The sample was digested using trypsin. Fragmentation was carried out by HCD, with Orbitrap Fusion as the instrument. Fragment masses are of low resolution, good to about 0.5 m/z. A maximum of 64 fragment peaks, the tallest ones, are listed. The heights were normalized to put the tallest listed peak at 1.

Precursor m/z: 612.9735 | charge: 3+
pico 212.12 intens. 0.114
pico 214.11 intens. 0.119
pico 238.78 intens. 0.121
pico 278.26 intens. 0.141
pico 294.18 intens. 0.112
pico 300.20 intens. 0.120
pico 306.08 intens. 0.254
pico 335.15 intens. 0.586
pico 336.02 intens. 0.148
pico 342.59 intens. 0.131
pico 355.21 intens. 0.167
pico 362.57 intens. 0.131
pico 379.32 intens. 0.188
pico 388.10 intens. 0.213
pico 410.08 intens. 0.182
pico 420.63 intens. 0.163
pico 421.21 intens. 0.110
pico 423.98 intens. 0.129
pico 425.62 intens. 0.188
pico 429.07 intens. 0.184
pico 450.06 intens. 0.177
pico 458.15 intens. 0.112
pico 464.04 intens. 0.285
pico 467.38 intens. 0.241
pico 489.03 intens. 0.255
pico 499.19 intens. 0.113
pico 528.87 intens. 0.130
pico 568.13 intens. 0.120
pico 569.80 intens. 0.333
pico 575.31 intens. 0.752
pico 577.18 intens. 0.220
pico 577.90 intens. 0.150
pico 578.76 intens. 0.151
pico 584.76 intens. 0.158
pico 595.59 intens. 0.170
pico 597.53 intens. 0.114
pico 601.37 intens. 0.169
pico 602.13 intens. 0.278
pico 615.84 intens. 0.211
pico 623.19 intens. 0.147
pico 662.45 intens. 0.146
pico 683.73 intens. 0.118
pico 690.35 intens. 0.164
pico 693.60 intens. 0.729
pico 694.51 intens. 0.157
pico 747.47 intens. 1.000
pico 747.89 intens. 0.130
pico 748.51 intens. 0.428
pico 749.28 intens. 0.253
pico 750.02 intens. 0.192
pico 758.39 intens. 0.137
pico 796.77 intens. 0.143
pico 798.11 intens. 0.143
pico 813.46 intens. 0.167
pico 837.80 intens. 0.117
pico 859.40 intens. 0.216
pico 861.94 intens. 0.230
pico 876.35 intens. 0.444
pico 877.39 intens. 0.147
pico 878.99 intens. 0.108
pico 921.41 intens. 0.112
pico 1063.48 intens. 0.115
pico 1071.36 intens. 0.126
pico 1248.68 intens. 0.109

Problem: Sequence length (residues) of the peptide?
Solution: Peptide length = 16 residues.

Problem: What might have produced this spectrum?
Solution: NPQIHQGWEGLLEGMK (0.99)

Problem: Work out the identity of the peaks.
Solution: 212.12 b2; 278.26 y2; 335.15 y3; 388.10 b7++; 464.04 y4; 575.31 y15+++; 577.18 y5; 690.35 y6; 747.47 y7; 813.46 y14++; 861.94 y15++; 876.35 y8; 877.39 y8 M+1

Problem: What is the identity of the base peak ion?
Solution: m/z 747.47 is labelled y7, which refers to the last 7 residues (GLLEGMK), charge 1+.

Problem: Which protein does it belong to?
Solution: Protein PIR (PIR, Q5S2C3), residues 1211 to 1226; number of other genes with the same peptide: 3.

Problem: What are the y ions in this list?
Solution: y2, y3, y4, y5, y6, y7, y8, y14 and y15.

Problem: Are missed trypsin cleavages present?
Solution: No, none.